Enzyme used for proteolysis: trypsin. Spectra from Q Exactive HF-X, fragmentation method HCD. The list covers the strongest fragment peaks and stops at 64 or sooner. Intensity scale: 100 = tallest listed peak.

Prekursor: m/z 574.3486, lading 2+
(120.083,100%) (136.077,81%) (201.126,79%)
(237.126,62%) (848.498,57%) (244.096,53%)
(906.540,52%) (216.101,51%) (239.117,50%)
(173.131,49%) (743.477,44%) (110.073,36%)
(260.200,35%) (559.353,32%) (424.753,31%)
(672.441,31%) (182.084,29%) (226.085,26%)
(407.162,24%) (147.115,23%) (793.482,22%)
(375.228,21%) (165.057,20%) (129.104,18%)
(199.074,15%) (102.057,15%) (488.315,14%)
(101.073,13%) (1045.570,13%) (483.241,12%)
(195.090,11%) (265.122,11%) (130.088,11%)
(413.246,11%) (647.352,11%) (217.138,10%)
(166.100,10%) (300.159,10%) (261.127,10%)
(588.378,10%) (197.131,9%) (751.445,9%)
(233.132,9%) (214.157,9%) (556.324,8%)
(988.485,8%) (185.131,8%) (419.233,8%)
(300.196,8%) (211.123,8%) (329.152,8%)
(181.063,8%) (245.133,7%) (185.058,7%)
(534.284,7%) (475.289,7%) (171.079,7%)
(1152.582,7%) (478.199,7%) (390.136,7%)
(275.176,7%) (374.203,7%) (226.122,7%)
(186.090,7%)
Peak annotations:
m/z 147.115: y1 +K
m/z 275.176: y2 +Q
m/z 475.289: y4 +TV
m/z 588.378: y5 +L
m/z 751.445: y6 +Y
m/z 848.498: y7 +P
m/z 424.753: y7(2+)
m/z 201.126: b2 +SL
m/z 300.196: b3 +V
m/z 129.104: y1-18
m/z 130.088: y1-17
m/z 173.131: a2
m/z 101.073: Imm-Q
m/z 136.077: Imm-Y
Best hit: SLVPYLTVQK
Probability: 99%
PTMs: none
Molecular formula: C54H90N12O15
Monoisotopic mass: 1146.6649 Da
Error: +15.5 ppm
Matched intensity: 29%